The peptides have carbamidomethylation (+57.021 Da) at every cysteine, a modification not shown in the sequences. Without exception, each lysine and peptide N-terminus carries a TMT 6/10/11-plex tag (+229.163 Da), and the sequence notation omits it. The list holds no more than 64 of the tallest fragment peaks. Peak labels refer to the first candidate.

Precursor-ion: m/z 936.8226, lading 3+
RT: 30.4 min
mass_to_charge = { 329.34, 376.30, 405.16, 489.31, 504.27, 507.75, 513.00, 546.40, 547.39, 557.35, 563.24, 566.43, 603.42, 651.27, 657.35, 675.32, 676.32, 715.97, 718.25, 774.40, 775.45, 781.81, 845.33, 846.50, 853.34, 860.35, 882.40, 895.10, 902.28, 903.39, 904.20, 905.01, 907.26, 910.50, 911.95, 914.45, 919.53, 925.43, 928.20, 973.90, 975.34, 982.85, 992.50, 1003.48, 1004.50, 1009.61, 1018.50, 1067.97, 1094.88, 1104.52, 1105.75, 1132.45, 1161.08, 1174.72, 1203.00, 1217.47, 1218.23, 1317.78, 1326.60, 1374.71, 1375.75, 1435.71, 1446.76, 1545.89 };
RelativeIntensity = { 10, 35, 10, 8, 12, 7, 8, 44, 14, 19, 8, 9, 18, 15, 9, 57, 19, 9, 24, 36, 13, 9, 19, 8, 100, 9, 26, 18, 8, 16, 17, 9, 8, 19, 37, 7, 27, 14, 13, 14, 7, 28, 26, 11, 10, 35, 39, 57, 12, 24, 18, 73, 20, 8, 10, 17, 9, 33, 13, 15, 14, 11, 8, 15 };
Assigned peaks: 376.30 y1, 489.31 y2, 513.00 b7++, 546.40 y3, 547.39 y3 iso1, 651.27 b4-H2O or b9++, 657.35 y4-H2O, 675.32 y4, 676.32 y4 iso1, 774.40 y5, 775.45 y5 iso1, 845.33 y6, 846.50 y6 iso1, 853.34 b12++, 903.39 b13++, 914.45 y7-H2O, 982.85 b15++, 1003.48 y8, 1067.97 b17++, 1104.52 y9, 1132.45 b18++
First choice: ERPGLIEFEECDTASAVEGIK 0.99
PTMs: only the fixed ones | Theoretical neutral mass: 2807.4417 Da | Precursor error: +1.5 ppm | Cleavages seen: 9 of 20 | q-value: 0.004 | Protein: F-BAR domain only protein 2 (FCHO2, Q0JRZ9) | Organism: Homo sapiens | Neutral mass: 2807.446 Da

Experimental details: Sample: Homo sapiens. Sample conditions: material: cells (streptavidin-enriched proximity-labeled proteins); genotype: doxycycline-inducible AT1R-APEX overexpression; extract: biotin-streptavidin enrichment; method: TMT multiplexed labeling, Orbitrap. Digestion of the proteins employed trypsin. The data were collected using CID fragmentation. Fragments were measured at unit resolution, so match them within 0.5 m/z.